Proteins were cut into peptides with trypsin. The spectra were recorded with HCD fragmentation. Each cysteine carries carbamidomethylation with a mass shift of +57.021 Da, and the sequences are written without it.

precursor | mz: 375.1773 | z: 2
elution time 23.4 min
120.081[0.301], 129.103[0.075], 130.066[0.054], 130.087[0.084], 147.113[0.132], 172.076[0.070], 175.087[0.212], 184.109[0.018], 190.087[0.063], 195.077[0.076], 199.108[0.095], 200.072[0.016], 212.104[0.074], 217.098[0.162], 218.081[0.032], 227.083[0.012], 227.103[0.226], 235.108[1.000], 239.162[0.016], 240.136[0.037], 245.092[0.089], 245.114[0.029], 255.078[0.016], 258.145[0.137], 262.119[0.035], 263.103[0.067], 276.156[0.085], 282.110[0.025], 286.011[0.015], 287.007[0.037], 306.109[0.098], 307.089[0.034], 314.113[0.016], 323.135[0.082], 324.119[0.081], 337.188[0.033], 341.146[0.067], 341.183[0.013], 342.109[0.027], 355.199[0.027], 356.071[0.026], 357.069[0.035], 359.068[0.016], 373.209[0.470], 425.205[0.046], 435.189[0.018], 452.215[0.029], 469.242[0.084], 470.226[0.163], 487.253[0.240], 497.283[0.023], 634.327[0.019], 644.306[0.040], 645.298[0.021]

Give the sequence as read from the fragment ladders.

Neutral mass 748.340 Da (precursor m/z 375.1773, 2+).

y fragments, read from the C-terminus, starting with one water and one proton (19.018):
y1 147.113: +128.095 = K
y2 276.156: +129.043 = E
y3 373.209: +97.053 = P
y4 487.253: +114.044 = N
y5 634.327: +147.074 = F
Last y ion to MH+: 115.02 = D

Matched peptide: DFNPEK. Calculated mass: 748.339 Da.

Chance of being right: 99%
Interpreted peaks:
- F immonium, 120.081
- y1-H2O, 129.103
- y1-NH3, 130.087
- y1, 147.113
- internal NP-CO, 184.109
- internal PE-CO, 199.108
- internal NP, 212.104
- internal PE, 227.103
- a2, 235.108
- b2-H2O, 245.092
- y2-H2O, 258.145
- internal FN, 262.119
- b2, 263.103
- y2, 276.156
- internal NPE-H2O, 323.135
- internal NPE, 341.146
- y3-H2O, 355.199
- y3, 373.209
- y4-H2O, 469.242
- y4-NH3, 470.226
- y4, 487.253
- y5, 634.327